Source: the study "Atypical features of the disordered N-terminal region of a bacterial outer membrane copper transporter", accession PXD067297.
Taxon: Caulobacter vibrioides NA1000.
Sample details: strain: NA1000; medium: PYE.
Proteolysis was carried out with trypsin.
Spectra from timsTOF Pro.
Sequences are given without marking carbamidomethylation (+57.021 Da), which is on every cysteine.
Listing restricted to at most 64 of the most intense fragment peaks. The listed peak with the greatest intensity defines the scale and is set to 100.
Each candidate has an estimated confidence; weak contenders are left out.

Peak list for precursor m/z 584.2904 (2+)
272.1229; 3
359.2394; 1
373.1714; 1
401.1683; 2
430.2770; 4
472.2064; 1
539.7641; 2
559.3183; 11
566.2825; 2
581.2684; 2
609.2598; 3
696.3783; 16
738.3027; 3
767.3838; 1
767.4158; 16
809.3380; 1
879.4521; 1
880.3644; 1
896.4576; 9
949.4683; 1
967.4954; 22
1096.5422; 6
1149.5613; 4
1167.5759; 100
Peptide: AEAEAHEAALR - 0.99
Formula: C48H78N16O18; Monoisotopic mass: 1166.5680 Da; Share of listed intensity explained: 96%; Bonds covered: 9 of 10; From protein: LysR-family transcriptional regulator (CCNA_01174, A0A0H3C7A7); Protein's organism: Caulobacter vibrioides; Residues the ladder does not order: L10-R11
Assigned peaks: b3 272.1229 | y3 359.2394 | a4 373.1714 | b4 401.1683 | y4 430.2770 | b5 472.2064 | y10-H2O^2 539.7641 | y5 559.3183 | a6 581.2684 | b6 609.2598 | y6 696.3783 | b7 738.3027 | y7 767.4158 | b8 809.3380 | b9 880.3644 | y8 896.4576 | y9-H2O 949.4683 | y9 967.4954 | y10 1096.5422 | parent 1167.5759